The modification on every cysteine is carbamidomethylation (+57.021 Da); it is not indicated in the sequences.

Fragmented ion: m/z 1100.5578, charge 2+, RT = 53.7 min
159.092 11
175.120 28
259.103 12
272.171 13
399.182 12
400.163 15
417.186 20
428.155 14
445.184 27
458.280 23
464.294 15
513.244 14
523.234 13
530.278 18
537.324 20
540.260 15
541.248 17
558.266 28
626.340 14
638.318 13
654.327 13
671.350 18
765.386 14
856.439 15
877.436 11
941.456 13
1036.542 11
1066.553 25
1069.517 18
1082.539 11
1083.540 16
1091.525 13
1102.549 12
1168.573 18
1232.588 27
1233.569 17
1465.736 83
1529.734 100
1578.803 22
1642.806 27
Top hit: SNGWILPTVYQGM[+15.9949]YNAITR (confidence 0.90)
Chemical formula: C99H150N26O29S; Calculated monoisotopic mass: 2199.0783 Da; Intensity explained: 52%; Cleavages seen: 8 of 18; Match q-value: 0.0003; Source protein: Aldo-keto reductase family 7 member A3 (AKR7A3, O95154); Residues: 159-177; Stretches of unproven order: S1-G3, P7-V9, G12-T18
Annotation:
immonium W 159.092
y1+ 175.120
b3+ 259.103
a4+ 417.186
b4-NH3+ 428.155
b4+ 445.184
b5-H2O+ 540.260
b5-NH3+ 541.248
b5+ 558.266
b6-NH3+ 654.327
b6+ 671.350
y13++ 765.386
y8+ 941.456
y9+ 1069.517
precursor-H2O++ 1091.525
y10-CH4SO+ 1168.573
y10+ 1232.588
y13+ 1529.734
y14+ 1642.806

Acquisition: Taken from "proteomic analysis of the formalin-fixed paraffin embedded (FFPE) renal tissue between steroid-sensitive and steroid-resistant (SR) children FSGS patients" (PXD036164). Organism(s): Homo sapiens. Sample conditions: material: kidney biopsy, formalin-fixed paraffin-embedded; clinical group: focal segmental glomerulosclerosis (children). The digest was prepared with trypsin. Peptides were fragmented with HCD and the spectra were recorded on Q Exactive HF.